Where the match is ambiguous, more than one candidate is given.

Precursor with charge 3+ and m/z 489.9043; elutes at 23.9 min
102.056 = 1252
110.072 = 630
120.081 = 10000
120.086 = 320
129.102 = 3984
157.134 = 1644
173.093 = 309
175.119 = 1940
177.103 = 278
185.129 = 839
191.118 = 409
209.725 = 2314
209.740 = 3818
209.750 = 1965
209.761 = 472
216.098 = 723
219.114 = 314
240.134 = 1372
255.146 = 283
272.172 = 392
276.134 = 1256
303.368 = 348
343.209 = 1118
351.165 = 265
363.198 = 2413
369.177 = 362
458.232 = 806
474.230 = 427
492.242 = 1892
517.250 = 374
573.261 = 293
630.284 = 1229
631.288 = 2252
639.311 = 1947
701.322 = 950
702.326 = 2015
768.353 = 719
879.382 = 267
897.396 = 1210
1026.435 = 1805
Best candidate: LAEKEEEFESTR
How sure: 50%
Close rivals: IAEKEEEFESTR [50%]
The I/L forms fit the peaks equally well.
Measured neutral mass: 1466.691 Da
Fragment assignments, assuming the first: imm(E) = 102.056, imm(F) = 120.081, a2 = 157.134, y1 = 175.119, b2 = 185.129, y3 = 363.198, y4-H2O = 474.230, y4 = 492.242, y5 = 639.311, y6 = 768.353, y7-H2O = 879.382, y7 = 897.396, y8 = 1026.435

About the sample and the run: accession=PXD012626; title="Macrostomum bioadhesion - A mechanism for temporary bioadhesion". The sample analysed here came from Macrostomum lignano. The sample: strain: DV1; material: tail tissue; extract: deglycosylated. enzyme=trypsin. The instrument was Q Exactive, and the fragmentation method was HCD.